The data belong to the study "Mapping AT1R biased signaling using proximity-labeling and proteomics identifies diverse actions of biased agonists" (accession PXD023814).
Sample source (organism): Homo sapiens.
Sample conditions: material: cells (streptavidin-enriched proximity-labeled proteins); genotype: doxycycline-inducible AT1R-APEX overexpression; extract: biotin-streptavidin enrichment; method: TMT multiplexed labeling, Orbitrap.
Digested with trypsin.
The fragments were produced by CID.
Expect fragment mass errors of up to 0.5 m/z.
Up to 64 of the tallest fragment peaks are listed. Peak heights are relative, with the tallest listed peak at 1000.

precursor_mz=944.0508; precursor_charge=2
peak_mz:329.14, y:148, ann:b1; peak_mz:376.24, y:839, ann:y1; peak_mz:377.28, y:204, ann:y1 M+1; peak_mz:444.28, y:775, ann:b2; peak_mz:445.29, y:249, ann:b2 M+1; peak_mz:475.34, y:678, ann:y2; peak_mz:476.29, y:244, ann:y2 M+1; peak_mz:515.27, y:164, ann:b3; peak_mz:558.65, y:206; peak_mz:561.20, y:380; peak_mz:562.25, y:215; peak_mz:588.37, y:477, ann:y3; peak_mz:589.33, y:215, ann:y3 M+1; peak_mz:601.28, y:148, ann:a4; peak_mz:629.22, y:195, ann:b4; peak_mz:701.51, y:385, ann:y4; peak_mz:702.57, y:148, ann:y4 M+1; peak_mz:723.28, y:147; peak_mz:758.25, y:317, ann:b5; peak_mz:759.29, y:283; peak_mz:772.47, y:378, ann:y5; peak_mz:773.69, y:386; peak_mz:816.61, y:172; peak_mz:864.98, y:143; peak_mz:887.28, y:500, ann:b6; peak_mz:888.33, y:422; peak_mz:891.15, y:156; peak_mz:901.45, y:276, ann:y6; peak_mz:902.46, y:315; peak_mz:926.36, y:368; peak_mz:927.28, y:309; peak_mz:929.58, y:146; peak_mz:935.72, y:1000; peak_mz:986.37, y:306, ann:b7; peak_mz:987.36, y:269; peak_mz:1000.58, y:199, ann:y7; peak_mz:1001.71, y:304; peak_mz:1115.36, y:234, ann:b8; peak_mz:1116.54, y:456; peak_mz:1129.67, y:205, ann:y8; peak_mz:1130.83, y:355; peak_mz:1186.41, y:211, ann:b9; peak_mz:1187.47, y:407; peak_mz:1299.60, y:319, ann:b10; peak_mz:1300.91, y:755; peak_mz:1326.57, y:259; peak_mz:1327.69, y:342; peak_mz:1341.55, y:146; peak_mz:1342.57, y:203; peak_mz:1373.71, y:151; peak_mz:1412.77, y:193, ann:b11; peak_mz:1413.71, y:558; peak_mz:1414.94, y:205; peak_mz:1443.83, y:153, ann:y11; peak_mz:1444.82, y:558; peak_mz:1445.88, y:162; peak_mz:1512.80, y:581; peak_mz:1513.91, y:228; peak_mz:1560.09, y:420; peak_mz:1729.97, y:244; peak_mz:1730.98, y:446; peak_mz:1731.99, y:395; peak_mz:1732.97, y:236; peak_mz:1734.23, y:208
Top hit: (+229.16)-VDANEEVEALIVK(+229.16) (prob. 0.90)
PTMs: a TMT 6/10/11-plex tag on the N-terminus and a TMT 6/10/11-plex tag on K13 | Species: Homo sapiens | Neutral mass: 1886.087 Da | Order not shown by the fragments: none